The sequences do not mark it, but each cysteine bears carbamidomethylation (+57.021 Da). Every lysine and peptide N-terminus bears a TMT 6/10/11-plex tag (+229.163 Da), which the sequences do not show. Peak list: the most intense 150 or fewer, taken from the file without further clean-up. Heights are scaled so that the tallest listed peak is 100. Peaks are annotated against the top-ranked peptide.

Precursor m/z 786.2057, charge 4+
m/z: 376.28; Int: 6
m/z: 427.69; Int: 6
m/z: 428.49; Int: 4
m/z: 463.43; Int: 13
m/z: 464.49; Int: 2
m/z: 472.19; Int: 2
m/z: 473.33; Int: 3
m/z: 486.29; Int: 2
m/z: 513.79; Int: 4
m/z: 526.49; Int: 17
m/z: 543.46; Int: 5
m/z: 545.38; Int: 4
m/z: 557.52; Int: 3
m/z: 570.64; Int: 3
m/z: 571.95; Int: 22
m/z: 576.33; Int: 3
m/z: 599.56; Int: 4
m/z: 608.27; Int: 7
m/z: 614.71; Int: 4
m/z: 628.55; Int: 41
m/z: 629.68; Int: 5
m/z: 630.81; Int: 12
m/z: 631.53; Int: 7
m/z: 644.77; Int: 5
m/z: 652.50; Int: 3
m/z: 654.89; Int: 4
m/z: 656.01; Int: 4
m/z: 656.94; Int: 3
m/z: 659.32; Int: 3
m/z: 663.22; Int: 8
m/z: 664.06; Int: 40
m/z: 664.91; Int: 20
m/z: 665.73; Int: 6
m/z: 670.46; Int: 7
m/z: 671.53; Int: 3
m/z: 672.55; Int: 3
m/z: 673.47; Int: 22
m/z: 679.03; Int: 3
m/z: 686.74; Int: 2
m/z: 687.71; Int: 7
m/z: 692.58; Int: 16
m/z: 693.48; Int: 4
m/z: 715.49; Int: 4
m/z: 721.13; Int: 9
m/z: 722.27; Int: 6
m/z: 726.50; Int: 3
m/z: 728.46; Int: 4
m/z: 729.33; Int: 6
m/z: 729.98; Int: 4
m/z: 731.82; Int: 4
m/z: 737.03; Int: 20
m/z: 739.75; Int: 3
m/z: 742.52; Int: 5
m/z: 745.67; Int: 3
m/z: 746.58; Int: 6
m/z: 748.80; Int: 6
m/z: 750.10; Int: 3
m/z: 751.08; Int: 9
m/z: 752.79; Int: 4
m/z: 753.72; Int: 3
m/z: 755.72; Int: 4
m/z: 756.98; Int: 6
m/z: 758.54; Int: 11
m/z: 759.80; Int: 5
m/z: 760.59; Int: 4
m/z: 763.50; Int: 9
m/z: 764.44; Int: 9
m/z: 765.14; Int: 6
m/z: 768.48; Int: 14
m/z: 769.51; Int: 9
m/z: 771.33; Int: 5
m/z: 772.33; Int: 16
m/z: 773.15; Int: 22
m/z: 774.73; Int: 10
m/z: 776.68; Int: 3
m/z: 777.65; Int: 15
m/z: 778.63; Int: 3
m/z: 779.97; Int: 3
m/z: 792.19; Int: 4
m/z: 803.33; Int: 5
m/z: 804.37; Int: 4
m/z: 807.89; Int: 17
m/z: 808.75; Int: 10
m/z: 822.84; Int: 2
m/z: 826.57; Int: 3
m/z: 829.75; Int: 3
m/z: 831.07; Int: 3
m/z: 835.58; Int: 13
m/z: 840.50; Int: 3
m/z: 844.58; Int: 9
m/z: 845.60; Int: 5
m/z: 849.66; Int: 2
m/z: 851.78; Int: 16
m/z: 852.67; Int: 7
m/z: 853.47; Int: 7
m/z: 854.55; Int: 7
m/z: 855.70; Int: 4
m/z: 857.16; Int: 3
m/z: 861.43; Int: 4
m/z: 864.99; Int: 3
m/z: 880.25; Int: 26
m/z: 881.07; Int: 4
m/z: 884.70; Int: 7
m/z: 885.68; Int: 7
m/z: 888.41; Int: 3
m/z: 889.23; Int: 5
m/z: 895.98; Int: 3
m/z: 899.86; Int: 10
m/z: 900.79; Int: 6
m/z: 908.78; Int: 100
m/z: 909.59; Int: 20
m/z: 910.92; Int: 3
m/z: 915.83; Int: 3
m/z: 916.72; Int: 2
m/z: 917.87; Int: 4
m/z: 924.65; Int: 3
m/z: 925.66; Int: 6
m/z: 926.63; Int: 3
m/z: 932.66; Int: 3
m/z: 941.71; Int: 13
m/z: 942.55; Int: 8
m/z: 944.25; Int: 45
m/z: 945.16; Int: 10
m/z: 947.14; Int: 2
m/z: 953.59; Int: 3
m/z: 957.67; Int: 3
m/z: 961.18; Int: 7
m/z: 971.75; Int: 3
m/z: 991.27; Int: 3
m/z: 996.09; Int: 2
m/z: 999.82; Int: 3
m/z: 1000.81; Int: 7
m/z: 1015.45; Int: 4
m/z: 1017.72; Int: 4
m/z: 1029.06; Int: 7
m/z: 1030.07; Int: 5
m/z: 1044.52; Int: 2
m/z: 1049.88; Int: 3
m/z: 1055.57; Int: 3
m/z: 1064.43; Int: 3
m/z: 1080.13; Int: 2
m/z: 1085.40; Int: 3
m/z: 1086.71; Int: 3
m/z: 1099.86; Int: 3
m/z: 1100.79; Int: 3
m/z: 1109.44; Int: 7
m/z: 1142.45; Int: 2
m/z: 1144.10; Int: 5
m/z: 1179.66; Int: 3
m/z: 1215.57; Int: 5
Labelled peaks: 630.81 is y10(2+) | 737.03 is y12(2+) | 807.89 is y14(2+) | 851.78 is y15(2+) | 880.25 is y16(2+) | 908.78 is y17(2+) | 944.25 is y18(2+) | 670.46 is b4 | 854.55 is b6 | 925.66 is b7 | 463.43 is b7(2+) | 571.95 is b9(2+) | 628.55 is b10(2+) | 664.06 is b11(2+) | 692.58 is b12(2+) | 721.13 is b13(2+) | 764.44 is b14(2+) | 835.58 is b16(2+) | 941.71 is b18(2+) | 768.48 is y5-17 | 671.53 is b4 isotope | 855.70 is b6 isotope | 926.63 is b7 isotope
Sequence: QALQLAACGLAGGSAAVLFSAVAVGKPR
Reliability: near certain
PTMs: only the fixed ones
Formula: C134[13C]8H239N37[15N]2O38S
Monoisotopic mass: 3140.7898 Da
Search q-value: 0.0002
Observed mass: 3140.794 Da

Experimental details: The sample originates from Homo sapiens. Digested with trypsin. MS instrument: Orbitrap Fusion Lumos | fragmentation: CID. Fragment tolerance: 0.5 m/z.